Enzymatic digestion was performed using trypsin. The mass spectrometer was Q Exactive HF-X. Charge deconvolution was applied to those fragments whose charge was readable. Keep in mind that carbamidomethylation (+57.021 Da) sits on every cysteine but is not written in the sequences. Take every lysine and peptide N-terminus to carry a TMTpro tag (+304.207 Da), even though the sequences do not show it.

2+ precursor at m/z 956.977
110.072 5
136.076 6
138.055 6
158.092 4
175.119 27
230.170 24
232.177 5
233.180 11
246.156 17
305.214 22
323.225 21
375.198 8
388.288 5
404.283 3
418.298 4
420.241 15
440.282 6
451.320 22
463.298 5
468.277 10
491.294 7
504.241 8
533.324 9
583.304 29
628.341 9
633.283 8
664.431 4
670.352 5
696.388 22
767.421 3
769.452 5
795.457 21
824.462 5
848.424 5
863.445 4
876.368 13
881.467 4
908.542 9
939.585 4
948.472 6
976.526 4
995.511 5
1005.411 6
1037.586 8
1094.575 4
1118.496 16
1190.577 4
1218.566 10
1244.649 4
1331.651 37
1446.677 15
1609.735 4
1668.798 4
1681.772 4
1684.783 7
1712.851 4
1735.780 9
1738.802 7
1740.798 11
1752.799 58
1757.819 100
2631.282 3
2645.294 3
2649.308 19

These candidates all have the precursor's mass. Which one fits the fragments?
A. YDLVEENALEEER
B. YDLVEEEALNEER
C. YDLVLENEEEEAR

It is C, YDLVLENEEEEAR.

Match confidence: secure
Identified fragments:
- 136.076: immonium Y
- 158.092: y1-NH3
- 175.119: y1
- 246.156: y2
- 305.214: tag ion
- 375.198: y3
- 440.282: a1
- 468.277: b1
- 504.241: y4
- 583.304: b2
- 633.283: y5
- 696.388: b3
- 795.457: b4
- 876.368: y7
- 908.542: b5
- 1005.411: y8
- 1037.586: b6
- 1118.496: y9